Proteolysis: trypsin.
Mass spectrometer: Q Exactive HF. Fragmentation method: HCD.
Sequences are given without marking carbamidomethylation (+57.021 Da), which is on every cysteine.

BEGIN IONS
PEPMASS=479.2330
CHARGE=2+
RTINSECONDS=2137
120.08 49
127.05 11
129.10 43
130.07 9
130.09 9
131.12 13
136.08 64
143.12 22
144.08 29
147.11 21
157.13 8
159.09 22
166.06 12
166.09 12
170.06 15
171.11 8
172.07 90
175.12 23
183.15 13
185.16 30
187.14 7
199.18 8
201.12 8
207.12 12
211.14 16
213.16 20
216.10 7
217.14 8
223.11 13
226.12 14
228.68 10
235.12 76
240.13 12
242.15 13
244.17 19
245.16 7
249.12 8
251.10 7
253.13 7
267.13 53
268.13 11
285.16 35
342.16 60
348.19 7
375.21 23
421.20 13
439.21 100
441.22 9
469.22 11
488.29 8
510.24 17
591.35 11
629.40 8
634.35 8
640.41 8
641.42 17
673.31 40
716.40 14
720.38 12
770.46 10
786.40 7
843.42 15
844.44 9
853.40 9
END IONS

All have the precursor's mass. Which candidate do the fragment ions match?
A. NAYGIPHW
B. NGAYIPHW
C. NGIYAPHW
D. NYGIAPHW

C. b and y ion matches: 3 for A, 5 for B, 8 for C and 4 for D.

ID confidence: 0.99
Assigned peaks:
y3 439.21
b2 172.07
imm. Y 136.08
y2 342.16
y5 673.31
b3 285.16
a2 144.08
imm. W 159.09
y4 510.24
y7 843.42
y3-H2O 421.20
b3-NH3 268.13
internal IYA 348.19
y6 786.40